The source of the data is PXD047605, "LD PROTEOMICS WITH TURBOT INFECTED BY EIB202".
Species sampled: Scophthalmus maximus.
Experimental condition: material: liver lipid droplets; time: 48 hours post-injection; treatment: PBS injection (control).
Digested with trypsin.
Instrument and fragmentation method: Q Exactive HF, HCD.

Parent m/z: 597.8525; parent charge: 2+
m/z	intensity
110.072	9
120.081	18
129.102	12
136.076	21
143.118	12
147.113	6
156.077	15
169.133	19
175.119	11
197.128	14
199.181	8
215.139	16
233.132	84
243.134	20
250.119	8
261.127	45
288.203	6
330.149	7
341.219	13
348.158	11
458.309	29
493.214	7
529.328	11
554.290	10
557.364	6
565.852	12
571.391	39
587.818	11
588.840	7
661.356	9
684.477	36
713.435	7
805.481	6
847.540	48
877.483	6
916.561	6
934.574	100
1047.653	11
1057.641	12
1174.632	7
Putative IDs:
* M[Oxidation]LSYIIGLIR (99%)
Intensity explained: 67%
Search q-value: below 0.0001
Stretches of unproven order: G7-L8
Peaks accounted for:
Y immonium: 136.076
y1: 175.119
b2-64: 197.128
a2: 233.132
b2: 261.127
y2: 288.203
b3-18: 330.149
b3: 348.158
y4: 458.309
b4-18: 493.214
precursor-64^2: 565.852
y5: 571.391
precursor-18^2: 588.840
y6: 684.477
y7: 847.540
y8-18: 916.561
y8: 934.574
y9: 1047.653